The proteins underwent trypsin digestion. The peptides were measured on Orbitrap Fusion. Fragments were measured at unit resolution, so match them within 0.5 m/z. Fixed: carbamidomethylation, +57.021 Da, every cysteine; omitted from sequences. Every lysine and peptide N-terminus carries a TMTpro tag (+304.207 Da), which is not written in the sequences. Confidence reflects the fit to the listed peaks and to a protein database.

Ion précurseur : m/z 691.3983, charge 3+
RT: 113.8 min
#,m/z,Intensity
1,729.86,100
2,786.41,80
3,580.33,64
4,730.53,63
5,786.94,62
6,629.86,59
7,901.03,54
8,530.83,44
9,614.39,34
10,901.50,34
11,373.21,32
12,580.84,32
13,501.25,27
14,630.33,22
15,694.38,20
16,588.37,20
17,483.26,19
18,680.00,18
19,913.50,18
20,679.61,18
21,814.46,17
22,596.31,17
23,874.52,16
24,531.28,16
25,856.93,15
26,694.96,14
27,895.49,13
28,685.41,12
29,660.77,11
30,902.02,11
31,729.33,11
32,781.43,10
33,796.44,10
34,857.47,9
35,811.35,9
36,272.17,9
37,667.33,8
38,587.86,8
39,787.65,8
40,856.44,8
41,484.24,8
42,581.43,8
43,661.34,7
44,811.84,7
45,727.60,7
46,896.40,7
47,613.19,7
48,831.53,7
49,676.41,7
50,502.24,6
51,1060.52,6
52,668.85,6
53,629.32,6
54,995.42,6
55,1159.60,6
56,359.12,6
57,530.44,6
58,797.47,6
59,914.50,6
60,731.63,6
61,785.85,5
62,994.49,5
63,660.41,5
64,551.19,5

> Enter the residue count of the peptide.
It contains 16 residues.

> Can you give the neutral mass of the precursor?
Evaluating 3 × (m/z − 1.00728) gives 2071.173 Da.

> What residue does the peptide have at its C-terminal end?
Arginine, symbol R.

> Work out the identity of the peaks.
{"y2": 272.17, "y3": 373.21, "y4-H2O": 483.26, "y4": 501.25, "y4 isotope": 502.24, "b7++": 530.83, "b8++": 580.33, "b3": 588.37, "y5-H2O": 596.31, "y5": 614.39, "b9++": 629.86, "y6-H2O": 667.33, "y6": 685.41, "b10++": 694.38, "b11++": 729.86, "b12++": 786.41, "y7-H2O": 796.44, "y7": 814.46, "b6-H2O": 856.44, "b6-NH3": 857.47, "b6": 874.52, "y8-H2O": 895.49, "y8-H2O isotope": 896.40, "b14++": 901.03, "y8": 913.50, "y8 isotope": 914.50, "b7": 1060.52, "b8": 1159.60}

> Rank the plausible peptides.
ALVSAQWVVEALQTPR, secure, 99%

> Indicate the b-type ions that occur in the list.
b3, b6, b7, b8, b9, b10, b11, b12 and b14.

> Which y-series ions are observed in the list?
y2, y3, y4, y5, y6, y7 and y8.

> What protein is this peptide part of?
Sulfurtransferase (MPST, H9FUM1), residues 29 to 44; number of other genes with the same peptide: 1.

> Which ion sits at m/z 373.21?
You are looking at y3 at m/z 373.21, which corresponds to the last 3 residues (TPR), charge 1+.